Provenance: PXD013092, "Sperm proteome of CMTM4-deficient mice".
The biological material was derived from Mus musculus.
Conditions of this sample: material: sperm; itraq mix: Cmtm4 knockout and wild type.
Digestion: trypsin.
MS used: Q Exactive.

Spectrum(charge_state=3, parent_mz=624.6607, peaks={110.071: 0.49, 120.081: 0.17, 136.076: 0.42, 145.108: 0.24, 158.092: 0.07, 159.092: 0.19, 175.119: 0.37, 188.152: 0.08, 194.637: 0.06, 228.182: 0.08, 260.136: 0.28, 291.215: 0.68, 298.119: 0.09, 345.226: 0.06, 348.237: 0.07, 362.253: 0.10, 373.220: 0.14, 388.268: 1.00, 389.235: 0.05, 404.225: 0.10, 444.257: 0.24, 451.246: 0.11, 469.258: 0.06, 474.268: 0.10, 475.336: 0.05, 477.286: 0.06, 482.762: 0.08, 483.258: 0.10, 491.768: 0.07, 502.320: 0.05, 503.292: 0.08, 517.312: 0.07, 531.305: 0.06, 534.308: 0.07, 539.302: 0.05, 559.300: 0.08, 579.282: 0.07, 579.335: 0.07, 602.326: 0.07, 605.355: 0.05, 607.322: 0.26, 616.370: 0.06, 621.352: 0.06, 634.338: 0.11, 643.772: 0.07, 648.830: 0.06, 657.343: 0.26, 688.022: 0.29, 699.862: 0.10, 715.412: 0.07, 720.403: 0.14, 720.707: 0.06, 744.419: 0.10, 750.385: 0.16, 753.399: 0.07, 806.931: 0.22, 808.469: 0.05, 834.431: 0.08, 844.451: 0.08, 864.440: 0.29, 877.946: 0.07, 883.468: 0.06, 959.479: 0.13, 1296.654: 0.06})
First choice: [iTRAQ4plex]-DIWPTRDEIQAVER (confidence 99%)
Modified residues: an iTRAQ 4-plex tag on the N-terminus
Formula: C79[13C]3H130N23[15N]O26
Calculated monoisotopic mass: 1870.9659 Da
Intensity explained: 30%
Protein: Cytoplasmic aconitate hydratase (Aco1, P28271)
Protein positions: 588-601
Order not fixed by the main ion series: P4-R6, A11-E13
Assignments:
145.108  whole tag
158.092  y1-NH3
159.092  imm. W
175.119  y1
260.136  b1
345.226  a2
373.220  b2
474.268  y4
531.305  a3
559.300  b3
602.326  y5
648.830  y11-NH3 2+
657.343  y11 2+
699.862  b10 2+
715.412  y6
750.385  y12 2+
806.931  y13 2+
844.451  y7
959.479  y8
1296.654  y11-NH3